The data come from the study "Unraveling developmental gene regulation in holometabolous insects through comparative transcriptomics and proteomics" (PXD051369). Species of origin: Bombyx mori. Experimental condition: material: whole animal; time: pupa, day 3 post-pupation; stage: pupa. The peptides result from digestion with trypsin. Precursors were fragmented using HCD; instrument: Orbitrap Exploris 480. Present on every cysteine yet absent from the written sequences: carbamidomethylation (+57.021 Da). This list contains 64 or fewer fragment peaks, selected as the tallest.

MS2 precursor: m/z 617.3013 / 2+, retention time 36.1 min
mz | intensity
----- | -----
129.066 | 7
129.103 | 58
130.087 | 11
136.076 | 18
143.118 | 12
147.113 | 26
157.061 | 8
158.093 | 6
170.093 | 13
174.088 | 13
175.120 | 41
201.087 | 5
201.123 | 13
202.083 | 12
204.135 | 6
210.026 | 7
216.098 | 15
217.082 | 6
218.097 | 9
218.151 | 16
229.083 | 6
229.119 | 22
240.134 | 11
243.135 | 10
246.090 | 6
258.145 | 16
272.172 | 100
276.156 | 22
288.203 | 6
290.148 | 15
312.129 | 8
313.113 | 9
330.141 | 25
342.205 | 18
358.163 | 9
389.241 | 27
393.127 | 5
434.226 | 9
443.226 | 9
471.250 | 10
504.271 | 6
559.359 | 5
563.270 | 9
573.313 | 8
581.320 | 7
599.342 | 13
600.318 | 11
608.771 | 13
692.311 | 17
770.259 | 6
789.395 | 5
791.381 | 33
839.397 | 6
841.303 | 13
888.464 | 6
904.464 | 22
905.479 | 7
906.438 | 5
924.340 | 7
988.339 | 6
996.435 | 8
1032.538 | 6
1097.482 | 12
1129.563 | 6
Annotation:
y2: 218.151
y4: 434.226
y5: 563.270
y6: 692.311
y7: 791.381
y8: 904.464
b2: 202.083
b3: 330.141
b4: 443.226
y2-NH3: 201.123
b3-H2O: 312.129
b3-NH3: 313.113
a2: 174.088
int IVE: 342.205
int VEE: 358.163
First choice: NSQIVEESEKA
How sure: 0.99
Chemical formula: C50H84N14O22
Precursor mass error: -0.3 ppm
Intensity explained: 25%
Bond coverage: 7 of 10
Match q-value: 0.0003
Taxon: Bombyx mori
Measured neutral mass: 1232.588 Da